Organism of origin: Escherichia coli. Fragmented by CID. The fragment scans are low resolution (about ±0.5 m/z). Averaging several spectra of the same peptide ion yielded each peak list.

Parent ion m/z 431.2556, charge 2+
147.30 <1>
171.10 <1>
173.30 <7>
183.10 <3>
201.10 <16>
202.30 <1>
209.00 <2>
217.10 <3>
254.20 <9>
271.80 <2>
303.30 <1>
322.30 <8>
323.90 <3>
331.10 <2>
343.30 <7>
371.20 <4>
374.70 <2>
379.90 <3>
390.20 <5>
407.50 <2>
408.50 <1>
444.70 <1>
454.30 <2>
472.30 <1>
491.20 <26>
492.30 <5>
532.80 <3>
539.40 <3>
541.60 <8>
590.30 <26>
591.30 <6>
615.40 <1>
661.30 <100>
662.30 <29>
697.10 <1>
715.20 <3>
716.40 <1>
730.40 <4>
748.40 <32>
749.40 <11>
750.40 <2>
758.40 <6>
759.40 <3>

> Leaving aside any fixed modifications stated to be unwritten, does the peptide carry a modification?
None.

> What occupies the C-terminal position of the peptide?
Lysine (K)

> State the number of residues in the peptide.
9 residues in total.

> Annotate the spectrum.
390.20 (y4) | 491.20 (y5 +T) | 590.30 (y6 +V) | 661.30 (y7 +A) | 748.40 (y8 +S) | 374.70 (y8 2+) | 201.10 (b2 +IS) | 371.20 (b4 +AV) | 730.40 (y8-H2O) | 183.10 (b2-H2O) | 254.20 (b3-H2O) | 492.30 (y5 M+1) | 591.30 (y6 M+1) | 662.30 (y7 M+1) | 749.40 (y8 M+1)

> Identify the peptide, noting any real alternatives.
ISAVTSGVK
ID confidence: 0.99

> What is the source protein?
Replication-associated recombination protein A (rarA, P0AAZ4), residues 81 to 89.